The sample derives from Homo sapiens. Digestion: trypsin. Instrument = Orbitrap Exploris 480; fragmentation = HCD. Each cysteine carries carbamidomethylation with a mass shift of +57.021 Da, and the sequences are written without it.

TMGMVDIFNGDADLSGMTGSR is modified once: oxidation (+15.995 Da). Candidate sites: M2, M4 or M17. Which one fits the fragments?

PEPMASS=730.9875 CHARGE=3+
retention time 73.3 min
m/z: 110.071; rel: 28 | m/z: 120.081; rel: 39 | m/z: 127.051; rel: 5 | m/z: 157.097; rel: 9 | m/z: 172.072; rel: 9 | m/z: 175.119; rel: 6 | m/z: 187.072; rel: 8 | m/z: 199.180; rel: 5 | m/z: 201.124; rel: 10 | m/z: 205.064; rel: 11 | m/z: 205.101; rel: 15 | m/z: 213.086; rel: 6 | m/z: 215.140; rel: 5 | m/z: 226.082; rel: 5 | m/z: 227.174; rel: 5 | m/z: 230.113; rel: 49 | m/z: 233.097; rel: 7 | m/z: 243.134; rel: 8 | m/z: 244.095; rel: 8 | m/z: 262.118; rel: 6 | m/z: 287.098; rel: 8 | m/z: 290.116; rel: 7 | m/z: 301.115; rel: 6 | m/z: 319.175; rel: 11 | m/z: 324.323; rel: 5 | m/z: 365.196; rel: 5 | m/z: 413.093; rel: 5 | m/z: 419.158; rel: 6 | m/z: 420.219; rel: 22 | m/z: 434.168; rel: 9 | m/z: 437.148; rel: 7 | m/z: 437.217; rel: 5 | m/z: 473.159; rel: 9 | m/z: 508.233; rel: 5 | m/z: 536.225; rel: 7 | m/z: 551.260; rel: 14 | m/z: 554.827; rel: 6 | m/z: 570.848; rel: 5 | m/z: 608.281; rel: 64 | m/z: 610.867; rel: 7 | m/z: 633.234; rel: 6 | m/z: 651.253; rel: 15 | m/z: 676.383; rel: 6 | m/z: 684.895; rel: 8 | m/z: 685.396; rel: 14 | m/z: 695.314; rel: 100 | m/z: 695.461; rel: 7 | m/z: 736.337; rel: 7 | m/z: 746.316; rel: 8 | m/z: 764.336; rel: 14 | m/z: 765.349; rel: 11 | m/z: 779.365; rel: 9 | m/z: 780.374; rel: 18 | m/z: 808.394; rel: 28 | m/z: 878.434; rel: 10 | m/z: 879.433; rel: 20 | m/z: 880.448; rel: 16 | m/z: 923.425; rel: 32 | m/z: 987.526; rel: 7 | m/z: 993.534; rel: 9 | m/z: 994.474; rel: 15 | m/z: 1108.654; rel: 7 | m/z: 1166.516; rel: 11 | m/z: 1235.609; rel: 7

M4, not M2, is consistent with b2 at 233.097 and b3 at 290.116. Agreement with y6 at 608.281, y7 at 695.314 and y9 at 923.425 is found for M4 but not for M17. The modified residue is M4: TMGM(+15.99)VDIFNGDADLSGMTGSR.

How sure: fairly confident, 95%
Fragment annotation:
- immonium F, 120.081
- int NG, 172.072
- y1, 175.119
- int DA, 187.072
- int LS, 201.124
- int GM(+15.99), 205.064
- a2, 205.101
- b2, 233.097
- int GDA, 244.095
- a3, 262.118
- int NGD, 287.098
- b3, 290.116
- y3, 319.175
- int GM(+15.99)VD, 419.158
- y4, 420.219
- int FNGD, 434.168
- b4, 437.148
- b5, 536.225
- y5, 551.260
- y6, 608.281
- b6-H2O, 633.234
- b6, 651.253
- y7, 695.314
- a7, 736.337
- b7-H2O, 746.316
- b7, 764.336
- y8, 808.394
- y9, 923.425
- y10, 994.474
- y12, 1166.516